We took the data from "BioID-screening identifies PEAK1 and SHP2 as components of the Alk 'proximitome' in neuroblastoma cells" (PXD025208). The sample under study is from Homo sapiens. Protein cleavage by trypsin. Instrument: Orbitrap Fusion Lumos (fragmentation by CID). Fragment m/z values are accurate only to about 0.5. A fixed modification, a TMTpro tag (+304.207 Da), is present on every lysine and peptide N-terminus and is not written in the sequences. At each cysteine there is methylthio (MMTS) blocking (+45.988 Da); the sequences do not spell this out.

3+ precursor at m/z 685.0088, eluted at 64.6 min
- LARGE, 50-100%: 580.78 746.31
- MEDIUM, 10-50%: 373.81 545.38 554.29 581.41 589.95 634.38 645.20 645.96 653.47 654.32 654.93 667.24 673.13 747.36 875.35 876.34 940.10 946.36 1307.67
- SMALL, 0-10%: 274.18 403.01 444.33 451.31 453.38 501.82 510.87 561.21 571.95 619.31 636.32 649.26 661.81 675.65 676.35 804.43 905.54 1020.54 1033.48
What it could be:
1. SELLGTDSAEPEMDVR - very high
Theoretical neutral mass: 2052.0006 Da; Explained intensity: 59%; Cleavages seen: 11 of 15; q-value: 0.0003; Species: Homo sapiens
Fragment annotation:
* 274.18 = y2
* 373.81 = y6^2
* 453.38 = b6^2
* 510.87 = b7^2
* 545.38 = b8-18^2
* 554.29 = b8^2
* 580.78 = b9-18^2
* 589.95 = b9^2
* 634.38 = b3
* 649.26 = y5
* 653.47 = y12^2
* 746.31 = y6
* 804.43 = b5
* 875.35 = y7
* 876.34 = y7+i
* 905.54 = b6
* 940.10 = b15^2
* 946.36 = y8
* 1020.54 = b7
* 1033.48 = y9
* 1307.67 = b10